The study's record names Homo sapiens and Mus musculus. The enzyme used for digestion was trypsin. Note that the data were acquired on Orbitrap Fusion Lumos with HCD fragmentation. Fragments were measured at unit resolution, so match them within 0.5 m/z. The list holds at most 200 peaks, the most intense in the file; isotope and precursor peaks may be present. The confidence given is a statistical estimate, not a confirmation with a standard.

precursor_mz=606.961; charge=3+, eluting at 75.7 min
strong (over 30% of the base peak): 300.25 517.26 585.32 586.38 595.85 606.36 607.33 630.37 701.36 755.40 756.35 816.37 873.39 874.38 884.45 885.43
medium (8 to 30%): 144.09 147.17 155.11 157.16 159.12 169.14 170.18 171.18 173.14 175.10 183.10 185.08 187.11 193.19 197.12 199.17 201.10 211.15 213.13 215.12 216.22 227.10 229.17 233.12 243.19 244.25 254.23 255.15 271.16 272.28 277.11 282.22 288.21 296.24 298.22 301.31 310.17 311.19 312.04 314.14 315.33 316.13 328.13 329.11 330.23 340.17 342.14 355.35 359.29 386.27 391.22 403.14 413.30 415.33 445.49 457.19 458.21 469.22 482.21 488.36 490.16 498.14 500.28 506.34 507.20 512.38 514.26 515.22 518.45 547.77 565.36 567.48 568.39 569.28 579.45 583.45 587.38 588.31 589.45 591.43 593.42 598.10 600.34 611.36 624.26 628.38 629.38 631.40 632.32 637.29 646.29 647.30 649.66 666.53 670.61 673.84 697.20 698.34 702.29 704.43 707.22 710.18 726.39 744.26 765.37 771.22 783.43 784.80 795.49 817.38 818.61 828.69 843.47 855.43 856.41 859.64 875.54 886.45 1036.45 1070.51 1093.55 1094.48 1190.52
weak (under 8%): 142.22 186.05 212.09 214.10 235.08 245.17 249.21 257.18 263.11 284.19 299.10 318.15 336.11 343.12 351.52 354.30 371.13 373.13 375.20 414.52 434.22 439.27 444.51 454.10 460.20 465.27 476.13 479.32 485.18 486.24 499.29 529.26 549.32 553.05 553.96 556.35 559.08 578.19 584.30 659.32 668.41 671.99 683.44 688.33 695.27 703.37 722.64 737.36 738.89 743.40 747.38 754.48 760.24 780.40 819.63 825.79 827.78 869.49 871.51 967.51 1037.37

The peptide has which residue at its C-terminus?
That is arginine (R).

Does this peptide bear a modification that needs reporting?
Yes, list N-ethylmaleimide on C15.

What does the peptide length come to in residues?
It contains 16 residues.

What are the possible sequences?
1. LTVVDTPGYGDAINC[Nethylmaleimide]R - 99%

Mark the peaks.
157.16 y1-H2O | 175.10 y1 | 187.11 a2 | 197.12 b2-H2O | 215.12 b2 | 296.24 b3-H2O | 314.14 b3 | 403.14 y2 | 413.30 b4 | 517.26 y3 | 518.45 y3+i | 595.85 y10(2+) | 611.36 b6-H2O | 629.38 b6 | 630.37 y4 | 631.40 y4+i | 646.29 y11(2+) | 701.36 y5 | 702.29 y5+i | 726.39 b7 | 783.43 b8 | 816.37 y6 | 817.38 y6+i | 855.43 y7-H2O | 856.41 y7-NH3 | 873.39 y7 | 874.38 y7+i | 1036.45 y8 | 1037.37 y8+i | 1093.55 y9 | 1094.48 y9+i | 1190.52 y10

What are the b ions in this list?
b2, b3, b4, b6, b7 and b8.

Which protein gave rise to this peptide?
Septin-2 (SEPTIN2, Q15019, Homo sapiens), residues 97 to 112; it is shared, with other genes numbering 1.

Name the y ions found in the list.
y1, y2, y3, y4, y5, y6, y7, y8, y9, y10 and y11.